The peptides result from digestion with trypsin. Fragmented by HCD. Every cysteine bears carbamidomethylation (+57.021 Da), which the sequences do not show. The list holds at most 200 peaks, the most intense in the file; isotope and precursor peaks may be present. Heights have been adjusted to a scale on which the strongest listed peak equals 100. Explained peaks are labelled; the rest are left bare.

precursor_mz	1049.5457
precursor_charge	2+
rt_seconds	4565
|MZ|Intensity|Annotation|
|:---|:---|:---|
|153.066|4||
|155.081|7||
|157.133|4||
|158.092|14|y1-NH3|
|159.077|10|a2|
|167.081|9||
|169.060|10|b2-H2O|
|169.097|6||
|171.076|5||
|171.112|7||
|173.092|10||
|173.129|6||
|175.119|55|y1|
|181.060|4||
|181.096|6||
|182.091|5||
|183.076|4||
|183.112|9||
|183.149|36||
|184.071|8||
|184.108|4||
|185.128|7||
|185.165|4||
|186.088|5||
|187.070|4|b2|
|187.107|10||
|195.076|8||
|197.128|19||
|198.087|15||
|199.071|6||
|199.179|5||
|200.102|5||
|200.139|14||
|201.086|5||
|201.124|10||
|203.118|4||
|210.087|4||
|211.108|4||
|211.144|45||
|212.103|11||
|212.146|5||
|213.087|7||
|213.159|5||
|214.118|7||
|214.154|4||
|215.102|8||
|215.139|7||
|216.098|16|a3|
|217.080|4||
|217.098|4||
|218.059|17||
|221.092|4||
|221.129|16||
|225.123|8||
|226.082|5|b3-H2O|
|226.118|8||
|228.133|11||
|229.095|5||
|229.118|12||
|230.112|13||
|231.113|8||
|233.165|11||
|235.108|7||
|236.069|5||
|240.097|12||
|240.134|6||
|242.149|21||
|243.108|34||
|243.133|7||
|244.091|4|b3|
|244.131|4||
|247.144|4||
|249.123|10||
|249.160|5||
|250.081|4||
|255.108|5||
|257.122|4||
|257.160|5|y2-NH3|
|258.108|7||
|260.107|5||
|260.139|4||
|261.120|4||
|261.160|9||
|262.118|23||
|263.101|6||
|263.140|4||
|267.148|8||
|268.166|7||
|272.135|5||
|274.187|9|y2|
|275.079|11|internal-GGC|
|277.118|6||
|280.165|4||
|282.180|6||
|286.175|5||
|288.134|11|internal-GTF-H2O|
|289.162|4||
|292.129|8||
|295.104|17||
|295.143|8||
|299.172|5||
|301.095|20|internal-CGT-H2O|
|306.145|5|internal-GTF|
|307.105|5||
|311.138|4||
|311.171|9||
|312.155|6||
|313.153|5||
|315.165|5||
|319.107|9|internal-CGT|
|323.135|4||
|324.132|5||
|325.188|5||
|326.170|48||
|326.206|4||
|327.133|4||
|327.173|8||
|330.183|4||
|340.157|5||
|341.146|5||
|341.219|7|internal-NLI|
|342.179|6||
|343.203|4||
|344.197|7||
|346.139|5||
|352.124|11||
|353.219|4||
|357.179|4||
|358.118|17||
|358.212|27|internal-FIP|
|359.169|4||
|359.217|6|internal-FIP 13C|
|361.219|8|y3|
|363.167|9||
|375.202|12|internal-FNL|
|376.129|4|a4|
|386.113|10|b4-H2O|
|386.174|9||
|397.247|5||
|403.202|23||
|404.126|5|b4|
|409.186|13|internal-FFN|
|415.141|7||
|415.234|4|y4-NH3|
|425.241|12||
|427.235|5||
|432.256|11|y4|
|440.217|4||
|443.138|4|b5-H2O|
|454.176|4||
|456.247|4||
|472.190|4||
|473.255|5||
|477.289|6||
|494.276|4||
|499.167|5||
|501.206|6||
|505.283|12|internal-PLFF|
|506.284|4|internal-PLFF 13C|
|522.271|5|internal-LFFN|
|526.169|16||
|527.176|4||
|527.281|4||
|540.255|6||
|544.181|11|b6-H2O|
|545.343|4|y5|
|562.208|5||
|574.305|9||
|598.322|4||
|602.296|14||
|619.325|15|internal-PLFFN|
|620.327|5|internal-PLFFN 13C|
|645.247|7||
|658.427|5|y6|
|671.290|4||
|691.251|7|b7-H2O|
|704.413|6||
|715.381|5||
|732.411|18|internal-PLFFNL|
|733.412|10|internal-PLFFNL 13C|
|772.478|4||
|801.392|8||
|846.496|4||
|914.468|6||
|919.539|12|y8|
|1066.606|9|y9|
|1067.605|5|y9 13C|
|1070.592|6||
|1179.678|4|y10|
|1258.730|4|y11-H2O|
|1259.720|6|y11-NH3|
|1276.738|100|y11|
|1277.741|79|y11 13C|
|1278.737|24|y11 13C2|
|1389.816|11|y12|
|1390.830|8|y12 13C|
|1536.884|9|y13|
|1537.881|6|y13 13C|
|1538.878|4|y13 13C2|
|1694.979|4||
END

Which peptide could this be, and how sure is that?
EGGCGTFIPLFFNLIASVR, 0.99